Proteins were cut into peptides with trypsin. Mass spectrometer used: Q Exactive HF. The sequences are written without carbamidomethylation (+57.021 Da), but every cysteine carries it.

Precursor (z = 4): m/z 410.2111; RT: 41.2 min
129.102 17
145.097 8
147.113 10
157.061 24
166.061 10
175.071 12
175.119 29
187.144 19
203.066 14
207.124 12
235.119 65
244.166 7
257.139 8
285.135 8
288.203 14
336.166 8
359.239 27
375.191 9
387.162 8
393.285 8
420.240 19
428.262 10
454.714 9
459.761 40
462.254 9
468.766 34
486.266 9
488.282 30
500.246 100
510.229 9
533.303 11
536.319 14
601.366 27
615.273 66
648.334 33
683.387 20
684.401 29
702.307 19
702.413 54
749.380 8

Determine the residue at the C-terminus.
Arginine, symbol R.

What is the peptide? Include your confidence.
SDLRDDPHTIEALR
Reliability: 99%

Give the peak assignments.
175.119 is y1, 288.203 is y2, 359.239 is y3, 488.282 is y4, 601.366 is y5, 702.413 is y6, 420.240 is y7 2+, 468.766 is y8 2+, 203.066 is b2, 702.307 is b6, 684.401 is y6-H2O, 459.761 is y8-H2O 2+, 285.135 is b5-H2O 2+, 510.229 is b9-H2O 2+, 175.071 is a2, 207.124 is int PH-CO, 235.119 is int PH, 336.166 is int PHT, 387.162 is int RDD, 500.246 is int DLRD

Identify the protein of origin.
GTP-binding protein RHO1 (RHO1, O42825), residues 123 to 136.

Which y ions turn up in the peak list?
y1, y2, y3, y4, y5, y6, y7 and y8.